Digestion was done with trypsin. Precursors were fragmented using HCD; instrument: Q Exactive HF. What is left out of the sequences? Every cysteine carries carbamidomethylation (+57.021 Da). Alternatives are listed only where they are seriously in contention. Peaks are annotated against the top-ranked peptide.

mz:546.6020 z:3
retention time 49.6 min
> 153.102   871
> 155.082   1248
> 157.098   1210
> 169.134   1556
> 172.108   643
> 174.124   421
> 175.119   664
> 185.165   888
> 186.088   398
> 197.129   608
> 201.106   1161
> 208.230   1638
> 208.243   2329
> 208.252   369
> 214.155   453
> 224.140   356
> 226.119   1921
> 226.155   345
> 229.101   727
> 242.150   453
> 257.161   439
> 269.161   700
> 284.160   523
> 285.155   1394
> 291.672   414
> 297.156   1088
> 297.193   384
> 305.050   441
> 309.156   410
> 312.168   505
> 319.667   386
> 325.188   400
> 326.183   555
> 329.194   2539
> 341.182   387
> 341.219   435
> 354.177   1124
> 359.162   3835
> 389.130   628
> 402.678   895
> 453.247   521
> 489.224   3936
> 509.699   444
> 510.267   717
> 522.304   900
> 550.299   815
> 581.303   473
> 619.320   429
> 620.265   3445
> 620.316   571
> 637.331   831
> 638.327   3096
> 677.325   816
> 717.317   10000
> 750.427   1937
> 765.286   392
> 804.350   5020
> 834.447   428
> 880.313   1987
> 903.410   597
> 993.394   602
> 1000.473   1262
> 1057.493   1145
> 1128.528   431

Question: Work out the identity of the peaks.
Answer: 717.317 y6 | 804.350 y7 | 489.224 y4 | 359.162 y6++ | 620.265 y5 | 638.327 b8 | 329.194 y3 | 226.119 int. QP | 169.134 int. PV-CO | 285.155 b3 | 1000.473 y9 | 155.082 int. PG | 157.098 b2 | 201.106 int. PM-CO | 1057.493 y10 | 354.177 int. QPGA | 297.156 int. PGAA | 402.678 y7++ | 677.325 y14++ | 229.101 int. PM | 510.267 b6 | 175.119 y1 | 389.130 int. PMC | 197.129 int. PV | 903.410 y8 | 620.316 b8-H2O | 284.160 int. PVS | 312.168 y3-NH3 | 581.303 b7 | 257.161 a3 | 1128.528 y11 | 834.447 b10 | 325.188 int. AGPV | 186.088 int. GQ | 341.182 int. GPVS

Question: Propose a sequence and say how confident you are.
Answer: VGQPGAAGPVSPMCPGR, very high

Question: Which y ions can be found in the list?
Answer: y1, y3, y4, y5, y6, y7, y8, y9, y10, y11 and y14.